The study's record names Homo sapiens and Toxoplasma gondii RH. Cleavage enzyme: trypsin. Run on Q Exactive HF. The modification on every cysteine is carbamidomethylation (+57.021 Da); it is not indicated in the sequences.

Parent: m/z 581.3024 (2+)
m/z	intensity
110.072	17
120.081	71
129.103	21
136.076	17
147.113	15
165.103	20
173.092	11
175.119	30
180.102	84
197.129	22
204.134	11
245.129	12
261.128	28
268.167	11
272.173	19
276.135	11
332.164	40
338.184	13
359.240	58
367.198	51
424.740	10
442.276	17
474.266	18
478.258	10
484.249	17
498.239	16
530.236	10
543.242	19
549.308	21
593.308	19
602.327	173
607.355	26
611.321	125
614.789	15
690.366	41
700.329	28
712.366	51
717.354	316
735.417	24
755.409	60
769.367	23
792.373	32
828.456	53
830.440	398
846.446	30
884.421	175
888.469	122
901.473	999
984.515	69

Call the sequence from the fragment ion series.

Precursor m/z = 581.3024, charge = 2+, neutral mass = 1160.590 Da.

y series, read from the C-terminus, starting from water plus a proton (19.018):
y1 175.119: +156.101 = R
y3 359.240: +184.121 = a gap that could be A + L/I
y4 474.266: +115.026 = D
y5 602.327: +128.061 = Q
y6 717.354: +115.027 = D
y7 830.440: +113.086 = L/I
y8 901.473: +71.033 = A
Last y ion to MH+: 260.12 = a gap that could be L/I + M(+15.99), or P + Y

In the b series, reading runs from the N-terminus and begins at a proton (1.007):
b2 261.128: +260.121 = a gap that could be L/I + M(+15.99), or P + Y
b3 332.164: +71.036 = A

From these steps alone: <gap 260.121>ALDQD<gap 184.121>R. Leu and Ile weigh the same, so both are written L.

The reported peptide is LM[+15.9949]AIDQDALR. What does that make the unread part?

260.121 = LM[+15.9949] (calculated 260.119)
184.121 = AL (calculated 184.121)
Its calculated mass is 1160.586 Da, and the precursor gives 1160.590.

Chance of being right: 99%
Peak labels: 175.119 y1, 359.240 y3, 474.266 y4, 602.327 y5, 717.354 y6, 830.440 y7, 901.473 y8, 261.128 b2, 332.164 b3, 700.329 y6-NH3, 984.515 y9-CH4SO, 197.129 b2-CH4SO, 268.167 b3-CH4SO